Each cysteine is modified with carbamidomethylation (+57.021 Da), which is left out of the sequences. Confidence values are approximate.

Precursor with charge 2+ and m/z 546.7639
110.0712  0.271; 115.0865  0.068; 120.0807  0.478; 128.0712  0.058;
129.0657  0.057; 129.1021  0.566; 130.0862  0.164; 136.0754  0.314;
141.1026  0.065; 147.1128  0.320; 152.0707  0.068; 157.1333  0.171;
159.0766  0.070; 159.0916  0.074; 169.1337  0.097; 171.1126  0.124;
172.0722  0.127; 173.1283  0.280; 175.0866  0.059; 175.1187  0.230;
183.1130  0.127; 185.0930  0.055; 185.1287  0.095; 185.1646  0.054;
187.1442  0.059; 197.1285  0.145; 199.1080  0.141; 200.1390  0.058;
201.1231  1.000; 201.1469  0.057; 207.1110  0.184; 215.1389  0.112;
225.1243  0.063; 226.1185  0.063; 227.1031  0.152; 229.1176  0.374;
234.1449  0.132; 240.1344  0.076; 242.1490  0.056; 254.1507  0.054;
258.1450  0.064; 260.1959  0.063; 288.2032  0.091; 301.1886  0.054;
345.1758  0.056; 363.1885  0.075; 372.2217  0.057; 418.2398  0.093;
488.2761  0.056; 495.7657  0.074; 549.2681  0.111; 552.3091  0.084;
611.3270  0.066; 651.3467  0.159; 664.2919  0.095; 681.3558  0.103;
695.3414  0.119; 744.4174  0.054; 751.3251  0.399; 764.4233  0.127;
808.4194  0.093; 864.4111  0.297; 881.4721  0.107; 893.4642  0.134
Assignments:
y1 +K 147.1128
y2 +S 234.1449
y3 +E 363.1885
y4 +W 549.2681
y5 +D 664.2919
y6 +S 751.3251
y7 +I 864.4111
b2 +DL 229.1176
y1-18 129.1021
y1-17 130.0862
y3-18 345.1758
a2 201.1231
imm(W) 159.0916
Suggested sequence: DLISDWESK - almost certain, 99%
Formula: C48H73N11O18 | Monoisotopic mass: 1091.5135 Da | Error: -0.2 ppm | Matched intensity: 39% | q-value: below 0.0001 | From protein: Microtubule-actin cross-linking factor 1, isoforms 1/2/3/4 (Macf1, Q9QXZ0) | Residues: 4333-4341 | Protein's organism: Mus musculus

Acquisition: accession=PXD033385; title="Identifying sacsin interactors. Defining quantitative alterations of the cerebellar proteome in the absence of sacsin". The study's record names Homo sapiens and Mus musculus. Recorded for this sample: strain: C57BL/6; material: cerebellum; genotype: Sacs knockout; extract: whole tissue lysate (8 M urea); method: Orbitrap Exploris 480. The digesting enzyme was trypsin. Precursors were fragmented using HCD.